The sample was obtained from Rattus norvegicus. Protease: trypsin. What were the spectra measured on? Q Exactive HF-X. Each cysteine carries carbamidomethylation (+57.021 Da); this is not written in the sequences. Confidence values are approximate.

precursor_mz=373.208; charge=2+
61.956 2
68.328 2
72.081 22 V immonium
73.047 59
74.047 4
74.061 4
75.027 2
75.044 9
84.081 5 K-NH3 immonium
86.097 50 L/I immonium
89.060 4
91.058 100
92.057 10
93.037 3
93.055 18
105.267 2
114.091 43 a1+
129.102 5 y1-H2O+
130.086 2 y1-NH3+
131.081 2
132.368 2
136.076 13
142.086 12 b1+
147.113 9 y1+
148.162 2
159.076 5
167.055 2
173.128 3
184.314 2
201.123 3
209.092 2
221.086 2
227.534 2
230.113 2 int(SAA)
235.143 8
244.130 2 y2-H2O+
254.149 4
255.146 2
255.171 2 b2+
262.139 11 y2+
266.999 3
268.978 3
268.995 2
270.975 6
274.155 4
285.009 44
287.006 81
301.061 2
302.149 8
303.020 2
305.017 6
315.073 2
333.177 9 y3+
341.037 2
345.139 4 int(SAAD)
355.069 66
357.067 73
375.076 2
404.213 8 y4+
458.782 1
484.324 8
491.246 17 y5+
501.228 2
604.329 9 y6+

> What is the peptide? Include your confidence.
[Acetyl]-VLSAADK
Match confidence: 99%